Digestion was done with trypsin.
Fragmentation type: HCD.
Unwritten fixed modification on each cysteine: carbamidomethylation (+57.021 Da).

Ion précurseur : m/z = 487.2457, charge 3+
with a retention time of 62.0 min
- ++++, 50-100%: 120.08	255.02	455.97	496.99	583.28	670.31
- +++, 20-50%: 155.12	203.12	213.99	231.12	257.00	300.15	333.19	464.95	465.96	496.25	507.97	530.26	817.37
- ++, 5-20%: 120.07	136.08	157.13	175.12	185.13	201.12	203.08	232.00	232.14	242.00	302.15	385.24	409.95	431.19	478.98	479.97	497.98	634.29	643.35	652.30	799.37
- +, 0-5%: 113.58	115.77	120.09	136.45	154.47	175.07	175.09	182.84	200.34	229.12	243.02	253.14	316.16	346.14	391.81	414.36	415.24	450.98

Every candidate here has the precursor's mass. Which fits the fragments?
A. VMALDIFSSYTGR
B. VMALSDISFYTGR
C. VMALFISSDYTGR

Candidate A: VMALDIFSSYTGR. b and y ions matched in the spectrum: 12 for A, 7 for B and 7 for C.

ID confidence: 0.99
Assignments:
imm F 120.08
imm Y 136.08
int. AL-CO 157.13
int. SS 175.07
y1 175.12
int. AL 185.13
int. LD-CO 201.12
int. MA 203.08
a2 203.12
int. LD 229.12
b2 231.12
y2 232.14
int. ALD 300.15
b3 302.15
y3-NH3 316.16
y3 333.19
b4 415.24
int. MALD 431.19
y4 496.25
b5 530.26
y5 583.28
b6 643.35
y6-H2O 652.30
y6 670.31
y7-H2O 799.37
y7 817.37